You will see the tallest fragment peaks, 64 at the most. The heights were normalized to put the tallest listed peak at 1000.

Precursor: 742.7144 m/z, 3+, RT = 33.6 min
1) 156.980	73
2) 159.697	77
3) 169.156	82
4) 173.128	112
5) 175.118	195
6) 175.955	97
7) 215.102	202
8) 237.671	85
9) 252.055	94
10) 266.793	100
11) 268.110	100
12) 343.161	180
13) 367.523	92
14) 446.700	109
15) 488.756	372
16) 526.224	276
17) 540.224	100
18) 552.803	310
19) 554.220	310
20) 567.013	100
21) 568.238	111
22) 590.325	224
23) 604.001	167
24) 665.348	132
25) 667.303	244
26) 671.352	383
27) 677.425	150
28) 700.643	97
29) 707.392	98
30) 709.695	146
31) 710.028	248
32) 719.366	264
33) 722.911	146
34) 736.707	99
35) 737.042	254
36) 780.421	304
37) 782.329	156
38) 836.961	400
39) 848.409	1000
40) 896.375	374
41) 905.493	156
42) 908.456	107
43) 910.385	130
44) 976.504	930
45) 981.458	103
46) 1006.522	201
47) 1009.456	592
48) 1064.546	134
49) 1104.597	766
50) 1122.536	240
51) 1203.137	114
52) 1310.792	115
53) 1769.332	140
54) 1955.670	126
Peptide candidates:
1) VDSDHIDNLIKKEENTISR 0.99
Modifications: none
Elemental formula: C93H156N28O35
Precursor error: -3.3 ppm
Matched intensity: 76%
Backbone bonds with an ion: 14 of 18
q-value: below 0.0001
Protein: Heat shock protein Hsp90 (Fjoh_0260, A5FND0)
Residues: 484-502
Protein's organism: Flavobacterium johnsoniae
Identified fragments:
* 175.12 = y1
* 590.33 = y5
* 719.37 = y6
* 848.41 = y7
* 976.50 = y8
* 488.76 = y8^2
* 1104.60 = y9
* 552.80 = y9^2
* 722.91 = y12^2
* 780.42 = y13^2
* 836.96 = y14^2
* 905.49 = y15^2
* 1006.52 = y17^2
* 671.35 = y17^3
* 709.70 = y18^3
* 215.10 = b2
* 554.22 = b5
* 667.30 = b6
* 782.33 = b7
* 896.38 = b8
* 1009.46 = b9
* 1122.54 = b10
* 526.22 = a5
* 981.46 = a9
* 736.71 = parent-H2O^3
* 737.04 = parent-NH3^3
* 343.16 = int. IDN
* 710.03 = y18^3 13C

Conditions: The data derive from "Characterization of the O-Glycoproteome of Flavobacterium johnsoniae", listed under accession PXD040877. Species sampled: Flavobacterium johnsoniae UW101. The sample: strain: UW101; extract: SDS-PAGE gel bands, trypsin digest. Protein cleavage by trypsin. Measured on Orbitrap Fusion Lumos.